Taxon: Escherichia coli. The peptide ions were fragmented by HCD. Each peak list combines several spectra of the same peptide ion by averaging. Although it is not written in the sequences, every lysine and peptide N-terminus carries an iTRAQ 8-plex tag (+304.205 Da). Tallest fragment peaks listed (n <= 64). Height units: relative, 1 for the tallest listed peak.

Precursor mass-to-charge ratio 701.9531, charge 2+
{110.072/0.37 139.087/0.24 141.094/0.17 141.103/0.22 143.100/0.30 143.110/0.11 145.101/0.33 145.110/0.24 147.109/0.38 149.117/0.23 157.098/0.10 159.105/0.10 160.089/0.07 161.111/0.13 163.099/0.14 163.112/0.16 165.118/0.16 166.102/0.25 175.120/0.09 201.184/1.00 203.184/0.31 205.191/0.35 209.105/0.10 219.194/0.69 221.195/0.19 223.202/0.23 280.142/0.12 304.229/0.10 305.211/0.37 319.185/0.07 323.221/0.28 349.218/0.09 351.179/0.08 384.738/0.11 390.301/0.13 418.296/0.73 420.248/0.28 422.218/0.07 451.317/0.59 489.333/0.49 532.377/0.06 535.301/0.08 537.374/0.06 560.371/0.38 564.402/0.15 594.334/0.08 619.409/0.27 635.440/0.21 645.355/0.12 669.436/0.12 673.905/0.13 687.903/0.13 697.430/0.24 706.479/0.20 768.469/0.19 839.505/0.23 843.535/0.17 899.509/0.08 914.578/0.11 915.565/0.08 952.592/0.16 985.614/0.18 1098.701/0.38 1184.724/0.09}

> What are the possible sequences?
LAAHAAIK, probability 0.99

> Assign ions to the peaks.
y1 at 451.317, y2 at 564.402, y3 at 635.440, y4 at 706.479, y5 at 843.535, y6 at 914.578, y7 at 985.614, b1 at 418.296, b2 at 489.333, b3 at 560.371, b4 at 697.430, b4(2+) at 349.218, b5 at 768.469, b5(2+) at 384.738, b6 at 839.505, b7 at 952.592, a1 at 390.301, a3 at 532.377, a4 at 669.436, int(AAH) at 280.142, int(AAHA) at 351.179, immonium H at 110.072, cleaved tag at 305.211